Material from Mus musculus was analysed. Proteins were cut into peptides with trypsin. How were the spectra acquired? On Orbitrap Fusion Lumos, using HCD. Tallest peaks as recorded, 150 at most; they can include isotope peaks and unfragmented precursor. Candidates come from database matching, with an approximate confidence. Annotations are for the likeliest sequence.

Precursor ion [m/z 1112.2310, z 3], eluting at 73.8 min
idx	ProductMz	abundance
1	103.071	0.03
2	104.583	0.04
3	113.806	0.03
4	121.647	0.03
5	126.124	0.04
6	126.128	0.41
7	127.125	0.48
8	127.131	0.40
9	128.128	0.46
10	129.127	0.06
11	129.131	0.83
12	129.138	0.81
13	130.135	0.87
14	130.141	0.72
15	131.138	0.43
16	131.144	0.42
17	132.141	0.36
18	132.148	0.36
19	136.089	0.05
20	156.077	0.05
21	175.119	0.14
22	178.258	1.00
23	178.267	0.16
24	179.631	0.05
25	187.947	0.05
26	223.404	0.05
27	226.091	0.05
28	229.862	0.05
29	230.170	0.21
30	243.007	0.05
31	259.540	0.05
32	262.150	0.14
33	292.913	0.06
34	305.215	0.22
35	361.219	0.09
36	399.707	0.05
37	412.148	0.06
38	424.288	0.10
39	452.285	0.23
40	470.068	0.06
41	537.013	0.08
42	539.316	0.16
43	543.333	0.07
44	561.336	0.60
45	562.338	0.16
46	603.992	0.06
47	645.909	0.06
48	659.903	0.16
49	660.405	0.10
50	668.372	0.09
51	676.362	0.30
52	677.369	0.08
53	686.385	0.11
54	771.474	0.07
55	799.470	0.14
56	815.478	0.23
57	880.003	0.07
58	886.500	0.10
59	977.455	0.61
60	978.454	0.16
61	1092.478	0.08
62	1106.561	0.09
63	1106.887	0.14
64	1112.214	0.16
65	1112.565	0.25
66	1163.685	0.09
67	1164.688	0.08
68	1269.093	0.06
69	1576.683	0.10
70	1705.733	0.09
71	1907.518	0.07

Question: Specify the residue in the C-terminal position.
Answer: Arginine (R)

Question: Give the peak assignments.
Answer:
* 126.124 = tag reporter
* 126.128 = tag reporter
* 127.125 = tag reporter
* 127.131 = tag reporter
* 128.128 = tag reporter
* 129.127 = tag reporter
* 129.131 = tag reporter
* 129.138 = tag reporter
* 130.135 = tag reporter
* 130.141 = tag reporter
* 131.138 = tag reporter
* 131.144 = tag reporter
* 132.141 = tag reporter
* 132.148 = tag reporter
* 175.119 = y1
* 262.150 = y2
* 305.215 = intact tag
* 361.219 = y3
* 424.288 = a1
* 452.285 = b1
* 539.316 = b2
* 561.336 = y5
* 562.338 = y5 13C
* 659.903 = b6 2+
* 660.405 = b6 2+ 13C
* 668.372 = b3-H2O
* 676.362 = y6
* 677.369 = y6 13C
* 686.385 = b3
* 771.474 = a4
* 799.470 = b4
* 815.478 = b9 2+
* 880.003 = b10 2+
* 886.500 = b5
* 977.455 = y9
* 978.454 = y9 13C
* 1092.478 = y10
* 1106.561 = p-NH3 3+
* 1106.887 = p-NH3 3+ 13C
* 1576.683 = y14
* 1705.733 = y15

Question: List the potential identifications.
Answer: (+304.21)-FSFLSK(+304.21)PVDENNQQDGEDDSLVSR (very strong, 99%)

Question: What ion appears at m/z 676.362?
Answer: The identity of the m/z 676.362 peak is y6: the last 6 residues (DSLVSR), charge 1+.

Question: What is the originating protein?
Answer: Nuclear pore complex protein Nup98-Nup96 (Nup98, Q6PFD9), residues 634 to 657.

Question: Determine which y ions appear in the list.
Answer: y1, y2, y3, y5, y6, y9, y10, y14 and y15.

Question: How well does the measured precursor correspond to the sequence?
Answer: Error +3.0 ppm vs. calculated m/z 1112.2276.